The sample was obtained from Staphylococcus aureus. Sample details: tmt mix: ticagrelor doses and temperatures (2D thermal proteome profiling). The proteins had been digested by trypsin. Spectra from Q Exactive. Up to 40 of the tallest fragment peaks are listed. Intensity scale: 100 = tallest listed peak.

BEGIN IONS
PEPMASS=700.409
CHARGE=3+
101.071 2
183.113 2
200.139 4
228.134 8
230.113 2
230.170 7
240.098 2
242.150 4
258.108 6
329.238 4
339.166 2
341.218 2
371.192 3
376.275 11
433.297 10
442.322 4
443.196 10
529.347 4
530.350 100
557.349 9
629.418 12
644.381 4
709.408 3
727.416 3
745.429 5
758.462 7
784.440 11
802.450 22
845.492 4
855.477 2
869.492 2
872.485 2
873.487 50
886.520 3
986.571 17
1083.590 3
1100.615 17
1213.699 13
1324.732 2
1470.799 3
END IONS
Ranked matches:
1. [TMT6plex]-VIDSTGALNLQEVPGK[TMT6plex] (0.99)
Formula: C87[13C]8H161N21[15N]2O29
Theoretical neutral mass: 2098.2040 Da
Intensity explained: 94%
Backbone bonds with an ion: 15 of 15
Residues whose order the peaks leave open: none
Marked peaks: immonium Q = 101.071 | LN-28 internal = 200.139 | LN internal = 228.134 | TGA internal = 230.113 | intact tag = 230.170 | QE-18 internal = 240.098 | LQ internal = 242.150 | QE internal = 258.108 | b1 = 329.238 | LNL internal = 341.218 | LQE internal = 371.192 | y1 = 376.275 | y2 = 433.297 | b2 = 442.322 | y3 = 530.350 | b3 = 557.349 | y4 = 629.418 | b4 = 644.381 | b5-18 = 727.416 | b5 = 745.429 | y5 = 758.462 | b6-18 = 784.440 | b6 = 802.450 | a7 = 845.492 | b7-18 = 855.477 | y6-17 = 869.492 | b7 = 873.487 | y6 = 886.520 | b8 = 986.571 | b9-17 = 1083.590 | b9 = 1100.615 | b10 = 1213.699 | b11-17 = 1324.732 | b12 = 1470.799